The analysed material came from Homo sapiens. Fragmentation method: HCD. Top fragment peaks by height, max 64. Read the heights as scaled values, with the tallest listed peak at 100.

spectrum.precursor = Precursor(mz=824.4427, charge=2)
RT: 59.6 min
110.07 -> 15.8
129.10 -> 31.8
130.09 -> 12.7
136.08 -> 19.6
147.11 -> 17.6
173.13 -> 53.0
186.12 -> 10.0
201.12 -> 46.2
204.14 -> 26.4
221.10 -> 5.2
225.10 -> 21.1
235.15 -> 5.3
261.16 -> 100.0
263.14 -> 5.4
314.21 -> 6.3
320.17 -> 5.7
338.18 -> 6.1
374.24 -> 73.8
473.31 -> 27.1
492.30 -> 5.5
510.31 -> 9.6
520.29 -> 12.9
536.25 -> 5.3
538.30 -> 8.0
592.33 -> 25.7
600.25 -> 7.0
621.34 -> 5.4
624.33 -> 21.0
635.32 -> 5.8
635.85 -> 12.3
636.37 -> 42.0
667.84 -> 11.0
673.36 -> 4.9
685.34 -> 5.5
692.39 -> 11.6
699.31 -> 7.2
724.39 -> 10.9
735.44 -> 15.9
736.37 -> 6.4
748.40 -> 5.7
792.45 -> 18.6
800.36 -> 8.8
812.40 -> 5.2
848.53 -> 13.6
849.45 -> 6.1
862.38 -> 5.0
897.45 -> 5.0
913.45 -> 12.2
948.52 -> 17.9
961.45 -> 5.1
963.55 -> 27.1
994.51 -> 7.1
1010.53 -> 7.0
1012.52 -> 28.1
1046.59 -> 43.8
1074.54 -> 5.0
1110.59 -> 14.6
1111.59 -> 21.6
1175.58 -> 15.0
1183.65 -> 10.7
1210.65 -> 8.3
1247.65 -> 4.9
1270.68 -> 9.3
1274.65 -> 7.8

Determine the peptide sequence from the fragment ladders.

Precursor m/z = 824.4427, charge = 2+, neutral mass = 1646.871 Da.

The y-ion series, read from the C-terminus, with a start of 19.018 (water plus a proton):
y1 147.11: +128.09 = K
y2 204.14: +57.03 = G
y3 261.16: +57.02 = G
y4 374.24: +113.08 = L/I
y5 473.31: +99.07 = V
y6 636.37: +163.06 = Y
y7 735.44: +99.07 = V
y8 848.53: +113.09 = L/I
y9 963.55: +115.02 = D
y10 1110.59: +147.04 = M(+15.99)
y11 1247.65: +137.06 = H
Mass difference, last y ion to MH+: 400.23 = an open gap

b ladder (N-terminus first), start = proton (1.007):
b2 201.12: +200.11 = a gap, perhaps L/I + S, or T + V
b3 314.21: +113.09 = L/I
b5 538.30: +224.09 = a gap, perhaps H + S
b6 685.34: +147.04 = M(+15.99)
b7 800.36: +115.02 = D
b8 913.45: +113.09 = L/I
b9 1012.52: +99.07 = V
b10 1175.58: +163.06 = Y
b11 1274.65: +99.07 = V

Joining the ladders at b 314.21 and y 1247.65: 87.03 = S

The steps fix {200.11}LSHM(ox)DLVYVLGGK, where a mass stands for residues that they leave open. I and L are not distinguished.

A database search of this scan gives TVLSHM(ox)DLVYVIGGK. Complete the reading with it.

200.11 = TV (calculated 200.116)
Calculated mass 1646.870 Da; observed 1646.871 Da.

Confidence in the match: 99%
Fragment ions: 147.11 y1, 204.14 y2, 261.16 y3, 374.24 y4, 473.31 y5, 636.37 y6, 735.44 y7, 848.53 y8, 963.55 y9, 1110.59 y10, 1247.65 y11, 624.33 y11^2+, 667.84 y12^2+, 724.39 y13^2+, 201.12 b2, 314.21 b3, 538.30 b5, 685.34 b6, 800.36 b7, 913.45 b8, 1012.52 b9, 1175.58 b10, 1274.65 b11, 129.10 y1-18, 130.09 y1-17, 186.12 y2-18, 1046.59 y10-64, 1183.65 y11-64, 592.33 y11-64^2+, 1270.68 y12-64, 635.85 y12-64^2+, 692.39 y13-64^2+, 520.29 b5-18, 621.34 b6-64, 736.37 b7-64, 849.45 b8-64, 948.52 b9-64, 994.51 b9-18, 1111.59 b10-64, 1210.65 b11-64, 173.13 a2, 510.31 a5, 792.45 precursor-64^2+, 225.10 internal SH, 235.15 internal VY-28, 263.14 internal VY, 320.17 internal LSH-18, 338.18 internal LSH, 110.07 imm(H), 136.08 imm(Y)